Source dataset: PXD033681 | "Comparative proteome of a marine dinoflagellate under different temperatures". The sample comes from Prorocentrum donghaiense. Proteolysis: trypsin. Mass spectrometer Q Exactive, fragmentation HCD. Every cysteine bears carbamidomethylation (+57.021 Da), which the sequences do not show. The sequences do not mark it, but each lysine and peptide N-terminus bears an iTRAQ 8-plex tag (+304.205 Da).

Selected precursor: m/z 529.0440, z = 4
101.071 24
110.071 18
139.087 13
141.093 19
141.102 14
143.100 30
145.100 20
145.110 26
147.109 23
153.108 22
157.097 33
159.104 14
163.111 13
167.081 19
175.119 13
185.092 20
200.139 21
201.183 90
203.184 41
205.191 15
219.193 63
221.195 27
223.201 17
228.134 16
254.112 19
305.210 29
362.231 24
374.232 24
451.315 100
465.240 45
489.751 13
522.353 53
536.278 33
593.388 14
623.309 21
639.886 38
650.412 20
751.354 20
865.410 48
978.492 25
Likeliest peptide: CASQNIIPSSTGAAK [firm]
Elemental formula: C75[13C]14H153N25[15N]2O29S | Precursor mass error: +0.5 ppm | Explained intensity: 36% | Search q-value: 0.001 | Precursor neutral mass: 2112.147 Da
Interpreted peaks: Q immonium at 101.071; tag ion at 305.210; y1 at 451.315; b1 at 465.240; y2 at 522.353; b2 at 536.278; y3 at 593.388; b3 at 623.309; y4 at 650.412; b5 at 865.410; b6 at 978.492